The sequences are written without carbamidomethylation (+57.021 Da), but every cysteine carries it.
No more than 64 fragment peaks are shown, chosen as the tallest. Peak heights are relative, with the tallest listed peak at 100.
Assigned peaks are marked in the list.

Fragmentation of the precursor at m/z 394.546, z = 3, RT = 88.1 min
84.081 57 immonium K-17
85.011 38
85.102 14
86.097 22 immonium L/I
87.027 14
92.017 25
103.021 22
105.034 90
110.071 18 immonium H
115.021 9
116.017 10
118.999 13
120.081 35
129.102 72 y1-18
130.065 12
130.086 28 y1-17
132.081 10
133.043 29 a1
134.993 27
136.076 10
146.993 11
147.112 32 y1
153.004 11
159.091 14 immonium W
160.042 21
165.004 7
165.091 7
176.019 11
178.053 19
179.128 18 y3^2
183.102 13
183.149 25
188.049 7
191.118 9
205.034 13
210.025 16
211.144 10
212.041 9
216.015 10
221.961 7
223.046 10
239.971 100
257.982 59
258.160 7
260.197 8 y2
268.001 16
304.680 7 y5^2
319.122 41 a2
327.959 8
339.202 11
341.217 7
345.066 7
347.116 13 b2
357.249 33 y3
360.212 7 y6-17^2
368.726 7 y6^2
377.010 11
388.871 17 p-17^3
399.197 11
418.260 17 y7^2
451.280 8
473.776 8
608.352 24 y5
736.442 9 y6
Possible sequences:
1. CWVKNHPIK (99%)
Formula: C54H84N16O12S
Explained intensity: 37%
Cleavages seen: 6 of 8
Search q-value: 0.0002

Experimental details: Protease for the digest: trypsin. Instrument: Q Exactive.